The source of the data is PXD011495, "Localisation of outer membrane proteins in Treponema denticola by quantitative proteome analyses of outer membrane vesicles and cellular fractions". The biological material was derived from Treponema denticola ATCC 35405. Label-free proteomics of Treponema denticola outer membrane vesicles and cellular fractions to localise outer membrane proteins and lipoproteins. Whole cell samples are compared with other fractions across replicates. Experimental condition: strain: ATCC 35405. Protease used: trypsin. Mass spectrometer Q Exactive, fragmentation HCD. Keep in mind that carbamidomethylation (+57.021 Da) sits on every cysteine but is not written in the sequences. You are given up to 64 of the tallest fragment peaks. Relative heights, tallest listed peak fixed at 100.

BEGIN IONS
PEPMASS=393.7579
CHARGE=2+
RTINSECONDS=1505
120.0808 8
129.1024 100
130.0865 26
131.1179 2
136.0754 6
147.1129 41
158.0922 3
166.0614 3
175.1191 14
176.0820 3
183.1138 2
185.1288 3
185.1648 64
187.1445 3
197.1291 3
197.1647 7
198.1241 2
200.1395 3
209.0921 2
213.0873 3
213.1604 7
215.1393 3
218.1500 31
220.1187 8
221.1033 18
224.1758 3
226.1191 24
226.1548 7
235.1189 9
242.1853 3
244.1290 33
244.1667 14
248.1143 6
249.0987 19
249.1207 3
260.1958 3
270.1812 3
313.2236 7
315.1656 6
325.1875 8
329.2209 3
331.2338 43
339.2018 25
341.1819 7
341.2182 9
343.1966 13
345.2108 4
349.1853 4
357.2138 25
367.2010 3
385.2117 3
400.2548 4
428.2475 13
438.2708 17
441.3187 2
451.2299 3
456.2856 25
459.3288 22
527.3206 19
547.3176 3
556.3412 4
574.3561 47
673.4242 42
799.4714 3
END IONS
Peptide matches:
  IVDKLAK - fair, 80%
  LVDKALK - speculative, 10%
More than one peptide fits the precursor and some of the fragments.
Peak assignments (first sequence):
  147.1129 y1
  218.1500 y2
  331.2338 y3
  459.3288 y4
  574.3561 y5
  673.4242 y6
  213.1604 b2
  456.2856 b4
  129.1024 y1-H2O
  130.0865 y1-NH3
  200.1395 y2-H2O
  313.2236 y3-H2O
  441.3187 y4-H2O
  556.3412 y5-H2O
  438.2708 b4-H2O
  185.1648 a2
  185.1288 int(LA)
  242.1853 int(KL)
  244.1290 int(DK)
  343.1966 int(VDK)
  357.2138 int(DKL)
  428.2475 int(DKLA)